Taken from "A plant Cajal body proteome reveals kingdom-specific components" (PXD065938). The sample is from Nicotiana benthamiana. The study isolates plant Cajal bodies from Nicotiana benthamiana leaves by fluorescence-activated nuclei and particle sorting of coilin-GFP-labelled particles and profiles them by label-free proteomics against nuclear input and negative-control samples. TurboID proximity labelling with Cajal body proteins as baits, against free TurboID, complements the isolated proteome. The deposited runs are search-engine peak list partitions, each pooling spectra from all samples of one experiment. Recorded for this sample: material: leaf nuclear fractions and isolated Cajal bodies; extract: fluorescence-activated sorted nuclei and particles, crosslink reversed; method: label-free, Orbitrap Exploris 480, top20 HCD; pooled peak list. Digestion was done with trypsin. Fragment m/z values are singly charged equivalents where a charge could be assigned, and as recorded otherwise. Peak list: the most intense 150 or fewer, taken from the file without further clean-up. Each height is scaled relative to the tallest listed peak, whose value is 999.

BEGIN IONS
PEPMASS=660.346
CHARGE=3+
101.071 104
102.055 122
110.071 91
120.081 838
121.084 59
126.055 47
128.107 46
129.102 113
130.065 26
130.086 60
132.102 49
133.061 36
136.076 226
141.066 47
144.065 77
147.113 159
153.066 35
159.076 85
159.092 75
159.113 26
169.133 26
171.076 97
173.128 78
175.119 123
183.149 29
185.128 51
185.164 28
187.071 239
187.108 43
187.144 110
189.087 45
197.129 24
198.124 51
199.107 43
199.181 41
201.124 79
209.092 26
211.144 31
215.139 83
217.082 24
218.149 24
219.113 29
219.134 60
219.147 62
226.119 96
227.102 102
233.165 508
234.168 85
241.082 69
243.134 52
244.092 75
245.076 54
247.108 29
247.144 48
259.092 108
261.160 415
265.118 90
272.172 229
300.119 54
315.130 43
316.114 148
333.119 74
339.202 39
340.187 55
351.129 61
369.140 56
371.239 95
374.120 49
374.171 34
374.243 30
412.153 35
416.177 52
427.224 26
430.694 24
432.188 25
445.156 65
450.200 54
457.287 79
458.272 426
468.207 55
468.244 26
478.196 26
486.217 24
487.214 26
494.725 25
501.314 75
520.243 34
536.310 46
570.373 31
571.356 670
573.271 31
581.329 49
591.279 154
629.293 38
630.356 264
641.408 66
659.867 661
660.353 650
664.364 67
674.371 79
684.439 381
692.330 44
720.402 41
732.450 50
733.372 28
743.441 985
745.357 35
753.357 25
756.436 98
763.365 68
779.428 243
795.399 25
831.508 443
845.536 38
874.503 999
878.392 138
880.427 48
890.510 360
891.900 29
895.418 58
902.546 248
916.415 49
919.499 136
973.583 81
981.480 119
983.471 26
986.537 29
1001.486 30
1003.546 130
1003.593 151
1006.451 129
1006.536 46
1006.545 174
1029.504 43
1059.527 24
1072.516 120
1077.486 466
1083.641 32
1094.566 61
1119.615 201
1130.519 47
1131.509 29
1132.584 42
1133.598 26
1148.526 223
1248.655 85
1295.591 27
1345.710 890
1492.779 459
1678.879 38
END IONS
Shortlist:
1. ITSM[Oxidation]AATADQAAFILSVPR 0.99
Calculated mass: 1978.0194 Da | Bonds covered: 15 of 18 | Order taken from the database: I1-T2, S3-A5
Peak identities: imm(F) = 120.081, y5 = 571.356, b11 = 1077.486, y7 = 831.508, y4 = 458.272, y6 = 684.439, y8 = 902.546, y2 = 272.172, b12 = 1148.526, b6 = 591.279, b9 = 878.392, b10 = 1006.451, y1 = 175.119, a2 = 187.144, imm(Q) = 101.071, y3 = 371.239, b2 = 215.139, y9 = 973.583, b8 = 763.365, imm(F) M+1 = 121.084, internal-TADQ = 416.177, b12-H2O = 1130.519, b7 = 692.330, internal-ADQ = 315.130, b8-H2O = 745.357, b5 = 520.243, b6-H2O = 573.271, internal-FIL = 374.243, b13 = 1295.591, b2-H2O = 197.129